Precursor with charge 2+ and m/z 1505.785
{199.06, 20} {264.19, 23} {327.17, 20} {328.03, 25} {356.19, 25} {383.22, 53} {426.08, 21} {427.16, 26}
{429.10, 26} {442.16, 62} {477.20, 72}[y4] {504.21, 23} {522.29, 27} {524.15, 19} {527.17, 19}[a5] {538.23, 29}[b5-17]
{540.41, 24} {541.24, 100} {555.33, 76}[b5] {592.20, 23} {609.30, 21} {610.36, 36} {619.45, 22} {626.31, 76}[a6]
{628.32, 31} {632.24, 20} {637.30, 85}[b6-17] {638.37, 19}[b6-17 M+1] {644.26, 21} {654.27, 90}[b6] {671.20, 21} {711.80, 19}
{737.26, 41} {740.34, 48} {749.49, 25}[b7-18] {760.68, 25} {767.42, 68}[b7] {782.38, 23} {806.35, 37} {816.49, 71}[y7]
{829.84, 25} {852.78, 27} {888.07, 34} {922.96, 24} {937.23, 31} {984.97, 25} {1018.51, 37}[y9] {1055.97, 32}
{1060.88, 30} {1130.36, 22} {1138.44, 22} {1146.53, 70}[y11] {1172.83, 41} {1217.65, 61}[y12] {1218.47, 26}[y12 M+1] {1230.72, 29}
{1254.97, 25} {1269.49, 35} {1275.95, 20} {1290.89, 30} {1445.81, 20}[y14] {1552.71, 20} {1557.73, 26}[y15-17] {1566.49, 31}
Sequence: LPTENVIVGDLGDLEEVAAGSDLLITNSR - very likely, 90%
Theoretical neutral mass: 3009.5506 Da
Intensity explained: 39%
Bonds covered: 9 of 28
Species: Trichodesmium erythraeum
Neutral mass: 3009.555 Da

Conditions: Source organism: Trichodesmium erythraeum IMS101. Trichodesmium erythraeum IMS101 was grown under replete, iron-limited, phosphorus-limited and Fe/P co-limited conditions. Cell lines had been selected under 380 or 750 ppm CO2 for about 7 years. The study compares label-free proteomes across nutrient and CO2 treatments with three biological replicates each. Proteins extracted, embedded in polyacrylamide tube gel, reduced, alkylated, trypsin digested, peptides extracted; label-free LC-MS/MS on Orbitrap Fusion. Proteins were subjected to digestion with trypsin. MS instrument: Orbitrap Fusion. The fragment scans are low resolution (about ±0.5 m/z).